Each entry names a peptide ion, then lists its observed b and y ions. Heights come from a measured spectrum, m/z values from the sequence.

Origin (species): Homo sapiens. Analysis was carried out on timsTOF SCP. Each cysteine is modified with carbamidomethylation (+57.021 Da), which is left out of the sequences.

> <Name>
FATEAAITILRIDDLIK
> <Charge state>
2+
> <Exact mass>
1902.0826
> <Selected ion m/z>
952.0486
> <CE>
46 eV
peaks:
320.1605 (43) b3
449.2031 (85) b4
488.3079 (90) y4
520.2402 (47) b5
704.3614 (100) b7
805.4091 (60) b8
985.6041 (50) y8
1199.7358 (20) y10
END

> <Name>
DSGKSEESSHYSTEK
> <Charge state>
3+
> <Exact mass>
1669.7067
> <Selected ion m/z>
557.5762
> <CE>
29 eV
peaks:
276.1554 (52) y2
377.2031 (60) y3
382.6823 (71) y6^2
388.1827 (43) b4
426.1983 (54) y7^2
464.2351 (56) y4
469.7143 (47) y8^2
475.2147 (27) b5
522.7151 (100) b10^2
534.2357 (35) y9^2
598.7570 (53) y10^2
604.2467 (81) b11^2
604.2573 (43) b6
627.2985 (66) y5
642.2729 (49) y11^2
647.7628 (59) b12^2
698.2866 (53) b13^2
706.3204 (98) y12^2
733.2999 (36) b7
734.8312 (52) y13^2
762.8079 (66) b14^2
764.3574 (35) y6
778.3472 (53) y14^2
820.3319 (60) b8
851.3893 (27) y7
907.3640 (28) b9
938.4214 (23) y8
1044.4229 (34) b10
1196.5066 (45) y10
END

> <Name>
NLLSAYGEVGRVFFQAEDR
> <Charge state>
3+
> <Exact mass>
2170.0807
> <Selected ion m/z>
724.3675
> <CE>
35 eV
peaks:
228.1343 (63) b2
341.2183 (54) b3
490.2256 (60) y4
499.2875 (36) b5
506.2484 (6) y8^2
755.3759 (65) y13^2
836.9075 (37) y14^2
872.4261 (71) y15^2
915.9421 (100) y16^2
947.4833 (81) b9
972.4841 (63) y17^2
END

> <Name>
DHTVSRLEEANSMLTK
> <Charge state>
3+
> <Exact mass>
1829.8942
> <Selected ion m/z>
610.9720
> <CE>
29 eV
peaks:
253.0931 (100) b2
361.2445 (40) y3
453.2092 (46) b4
492.2850 (50) y4
534.2595 (86) b9^2
670.3155 (99) b12^2
689.8534 (62) y12^2
693.3600 (38) y6
739.3876 (44) y13^2
764.3971 (31) y7
789.9114 (81) y14^2
893.4397 (37) y8
938.4690 (78) b8
1378.6995 (50) y12
END

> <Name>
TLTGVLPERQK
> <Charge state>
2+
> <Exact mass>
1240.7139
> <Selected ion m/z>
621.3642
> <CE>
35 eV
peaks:
316.1867 (54) b3
373.2082 (93) b4
431.2725 (59) y3
472.2766 (75) b5
560.3151 (39) y4
585.3607 (28) b6
657.3679 (100) y5
770.4519 (54) y6
869.5203 (19) y7
926.5418 (36) y8
1027.5895 (67) y9
END

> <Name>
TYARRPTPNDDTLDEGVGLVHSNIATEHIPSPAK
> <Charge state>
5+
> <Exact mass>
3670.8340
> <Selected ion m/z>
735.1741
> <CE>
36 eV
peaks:
315.2027 (59) y3
402.2347 (70) y4
499.2875 (99) y5
586.7940 (59) b10^2
682.8621 (97) y13^2
694.8313 (100) b12^2
751.3734 (90) b13^2
751.3915 (97) y14^2
800.9257 (72) y15^2
873.4081 (76) b15^2
901.9188 (75) b16^2
964.0234 (62) y19^2
979.5208 (54) y9
1050.5579 (28) y10
END

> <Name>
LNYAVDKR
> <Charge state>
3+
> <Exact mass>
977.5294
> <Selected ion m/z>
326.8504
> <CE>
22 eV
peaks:
294.6768 (100) y5^2
303.2139 (44) y2
376.2085 (93) y6^2
418.2408 (67) y3
517.3093 (66) y4
588.3464 (99) y5
751.4097 (32) y6
END

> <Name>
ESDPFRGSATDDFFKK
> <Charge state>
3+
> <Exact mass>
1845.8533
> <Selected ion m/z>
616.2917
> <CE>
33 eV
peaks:
275.2078 (52) y2
332.1088 (50) b3
342.6894 (65) y5^2
400.2029 (36) y6^2
422.2762 (56) y3
450.7267 (37) y7^2
474.2145 (96) b9^2
558.2720 (63) y10^2
569.3446 (69) y4
576.2300 (85) b5
636.3226 (61) y11^2
684.3715 (57) y5
709.8568 (61) y12^2
732.3311 (42) b6
758.3832 (44) y13^2
799.3985 (27) y6
815.8967 (50) y14^2
850.8812 (36) b15^2
859.4127 (100) y15^2
900.4462 (62) y7
947.4218 (53) b9
END

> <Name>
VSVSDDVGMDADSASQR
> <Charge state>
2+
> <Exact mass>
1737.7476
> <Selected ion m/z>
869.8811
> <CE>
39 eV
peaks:
373.2082 (85) b4
390.2096 (60) y3
488.2351 (34) b5
548.2787 (85) y5
603.2620 (66) b6
663.3057 (84) y6
702.3304 (53) b7
734.3428 (16) y7
759.3519 (39) b8
849.3697 (51) y8
890.3924 (100) b9
980.4102 (35) y9
1005.4194 (45) b10
1037.4316 (52) y10
1076.4564 (29) b11
1136.5001 (39) y11
1251.5270 (51) y12
1278.5154 (7) b13
1366.5540 (45) y13
1453.5859 (36) y14
END

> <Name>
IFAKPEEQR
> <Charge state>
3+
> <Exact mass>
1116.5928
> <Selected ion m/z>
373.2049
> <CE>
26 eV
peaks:
261.1598 (4) b2
303.1775 (33) y2
329.6614 (51) y5^2
393.7089 (100) y6^2
432.2201 (24) y3
502.7616 (30) y8^2
561.2627 (32) y4
658.3155 (72) y5
786.4105 (36) y6
857.4476 (44) y7
END

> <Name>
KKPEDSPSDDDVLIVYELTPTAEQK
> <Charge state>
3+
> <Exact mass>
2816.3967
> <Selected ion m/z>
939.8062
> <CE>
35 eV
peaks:
275.1714 (33) y2
444.2453 (75) y8^2
590.2982 (63) y10^2
598.3195 (61) b5
639.8325 (6) y11^2
673.3516 (41) y6
770.3805 (56) b14^2
774.3992 (57) y7
819.9147 (100) b15^2
1016.5259 (44) y9
1018.5071 (52) y18^2
1022.5097 (43) b18^2
1073.0336 (42) b19^2
1179.5892 (46) y10
END